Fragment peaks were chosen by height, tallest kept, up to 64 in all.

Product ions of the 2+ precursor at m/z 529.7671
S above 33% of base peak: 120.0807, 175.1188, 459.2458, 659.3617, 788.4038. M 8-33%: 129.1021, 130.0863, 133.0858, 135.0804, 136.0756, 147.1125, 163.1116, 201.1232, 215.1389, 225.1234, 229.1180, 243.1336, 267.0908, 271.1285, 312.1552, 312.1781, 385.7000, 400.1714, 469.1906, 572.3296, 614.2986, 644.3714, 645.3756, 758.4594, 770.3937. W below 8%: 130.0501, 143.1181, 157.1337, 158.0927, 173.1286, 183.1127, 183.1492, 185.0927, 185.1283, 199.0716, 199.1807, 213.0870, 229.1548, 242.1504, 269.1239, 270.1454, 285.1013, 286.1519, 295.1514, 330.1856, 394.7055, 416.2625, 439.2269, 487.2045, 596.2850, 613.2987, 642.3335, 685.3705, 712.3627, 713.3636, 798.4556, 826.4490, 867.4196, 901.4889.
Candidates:
1) (+42.01)-DLESLFHR [fairly confident]
Modifications: acetylation on the N-terminus
Molecular formula: C47H71N13O15
Calculated monoisotopic mass: 1057.5193 Da
Error: +0.4 ppm
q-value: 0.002
Species: Homo sapiens
Order not fixed by the main ion series: none
Assigned peaks: 120.0807 [Imm-F]; 130.0501 [a1+]; 158.0927 [y1-NH3+]; 173.1286 [internal SL-CO]; 175.1188 [y1+]; 183.1127 [internal SL-H2O]; 201.1232 [internal SL]; 243.1336 [a2+]; 271.1285 [b2+]; 295.1514 [y2-NH3+]; 312.1781 [y2+]; 330.1856 [y5++]; 385.7000 [y6-H2O++]; 394.7055 [y6++]; 400.1714 [b3+]; 459.2458 [y3+]; 469.1906 [b4-H2O+]; 487.2045 [b4+]; 572.3296 [y4+]; 642.3335 [y5-NH3+]; 659.3617 [y5+]; 770.3937 [y6-H2O+]; 788.4038 [y6+]; 901.4889 [y7+]

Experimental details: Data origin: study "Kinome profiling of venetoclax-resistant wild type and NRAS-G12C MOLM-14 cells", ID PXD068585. This one is from Homo sapiens. Proteins were cut into peptides with trypsin. Which instrument and fragmentation? Q Exactive HF and HCD.